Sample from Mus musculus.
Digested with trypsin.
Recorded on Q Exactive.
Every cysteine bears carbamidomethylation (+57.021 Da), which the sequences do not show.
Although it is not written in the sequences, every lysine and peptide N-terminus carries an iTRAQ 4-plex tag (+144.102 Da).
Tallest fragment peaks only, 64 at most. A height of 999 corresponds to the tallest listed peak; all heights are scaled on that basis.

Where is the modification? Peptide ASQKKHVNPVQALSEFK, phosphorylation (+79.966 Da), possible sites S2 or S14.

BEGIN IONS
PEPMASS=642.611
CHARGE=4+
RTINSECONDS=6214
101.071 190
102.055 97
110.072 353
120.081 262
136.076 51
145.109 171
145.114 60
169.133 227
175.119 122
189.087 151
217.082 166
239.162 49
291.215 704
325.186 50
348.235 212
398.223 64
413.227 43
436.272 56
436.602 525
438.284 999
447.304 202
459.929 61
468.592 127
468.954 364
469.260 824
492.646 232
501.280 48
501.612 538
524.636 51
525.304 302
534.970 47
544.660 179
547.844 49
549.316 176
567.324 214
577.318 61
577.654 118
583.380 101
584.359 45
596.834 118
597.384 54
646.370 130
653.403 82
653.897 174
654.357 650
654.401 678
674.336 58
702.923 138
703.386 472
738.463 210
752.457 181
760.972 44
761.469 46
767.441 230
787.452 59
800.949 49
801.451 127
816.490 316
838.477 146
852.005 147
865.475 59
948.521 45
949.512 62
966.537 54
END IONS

The modification lies on S2, hence AS[+79.9663]QKKHVNPVQALSEFK. Ion(s) b8 3+ at 469.260, b9 3+ at 501.612 and y4 at 654.357: match for S2, no match for S14.

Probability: 0.99
Matched peaks: Imm-Q at 101.071; Imm-E at 102.055; Imm-H at 110.072; Imm-F at 120.081; whole tag at 145.109; int(SE-CO) at 189.087; int(SE) at 217.082; y1 at 291.215; int(PVQ) at 325.186; b6 3+ at 398.223; b3-H3PO4 at 413.227; y2 at 438.284; b8 3+ at 469.260; b9 3+ at 501.612; b6-H3PO4 2+ at 547.844; y3-H2O at 549.316; y3 at 567.324; b11 3+ at 577.318; b11 3+ iso1 at 577.654; b6 2+ at 596.834; b7 2+ at 646.370; y4 at 654.357; b8-H3PO4 2+ at 654.401; b9-H3PO4 2+ at 702.923; b8 2+ at 703.386; b10-H3PO4 2+ at 752.457; y5 at 767.441; b10 2+ at 801.451; b11-H3PO4 2+ at 816.490; y6 at 838.477; b12-H3PO4 2+ at 852.005; b11 2+ at 865.475; y7-H2O at 948.521; y7-NH3 at 949.512; y7 at 966.537